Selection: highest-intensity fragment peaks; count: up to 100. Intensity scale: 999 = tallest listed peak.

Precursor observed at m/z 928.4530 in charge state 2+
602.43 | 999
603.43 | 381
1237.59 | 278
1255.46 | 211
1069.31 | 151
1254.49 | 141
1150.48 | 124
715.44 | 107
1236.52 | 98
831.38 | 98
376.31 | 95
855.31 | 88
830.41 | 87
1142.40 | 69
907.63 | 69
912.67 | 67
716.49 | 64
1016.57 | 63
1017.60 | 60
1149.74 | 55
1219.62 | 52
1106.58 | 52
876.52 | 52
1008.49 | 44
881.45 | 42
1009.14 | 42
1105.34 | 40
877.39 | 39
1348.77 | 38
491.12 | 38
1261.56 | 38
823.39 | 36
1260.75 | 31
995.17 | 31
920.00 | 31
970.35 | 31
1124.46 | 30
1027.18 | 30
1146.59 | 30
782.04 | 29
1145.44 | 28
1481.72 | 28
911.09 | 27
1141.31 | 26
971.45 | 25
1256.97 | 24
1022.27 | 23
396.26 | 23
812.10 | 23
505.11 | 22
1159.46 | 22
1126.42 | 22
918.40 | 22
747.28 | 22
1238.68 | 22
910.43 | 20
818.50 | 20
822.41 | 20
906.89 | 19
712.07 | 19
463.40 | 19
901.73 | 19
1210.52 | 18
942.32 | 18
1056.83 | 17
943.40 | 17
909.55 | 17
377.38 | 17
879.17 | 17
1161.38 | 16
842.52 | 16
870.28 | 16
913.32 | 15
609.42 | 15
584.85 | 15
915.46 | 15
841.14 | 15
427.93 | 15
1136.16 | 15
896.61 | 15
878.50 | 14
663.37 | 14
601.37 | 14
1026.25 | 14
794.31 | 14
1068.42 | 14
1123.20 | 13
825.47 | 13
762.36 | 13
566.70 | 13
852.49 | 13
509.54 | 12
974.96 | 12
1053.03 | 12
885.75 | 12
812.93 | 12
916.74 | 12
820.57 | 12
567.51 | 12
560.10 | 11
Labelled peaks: [(376.31, "y1"), (602.43, "y3"), (715.44, "y4"), (830.41, "y5"), (1016.57, "y6"), (1260.75, "y8"), (396.26, "b3"), (1141.31, "b9"), (1254.49, "b10"), (822.41, "b7-H2O"), (1008.49, "b8-H2O"), (1236.52, "b10-H2O"), (377.38, "y1 iso1"), (603.43, "y3 iso1"), (716.49, "y4 iso1")]
Best match: YMTISDEWDIPEK(+229.16) (99%)
Modifications: a TMT 6/10/11-plex tag on K13; Formula: C81[13C]4H127N16[15N]O27S; Calculated monoisotopic mass: 1854.8913 Da; Precursor mass error: +0.1 ppm; Explained intensity: 43%; Bond coverage: 7 of 12; Observed mass: 1854.891 Da

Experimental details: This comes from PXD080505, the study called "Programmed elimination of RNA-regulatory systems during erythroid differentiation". The study covers Homo sapiens and Mus musculus. Sample conditions: material: sorted blood reticulocytes; method: TMT multiplexed, SPS-MS3 with FAIMS; fraction: BPRP fraction 09. The digesting enzyme was trypsin. Peptide fragmentation: CID. The fragment scans are low resolution (about ±0.5 m/z).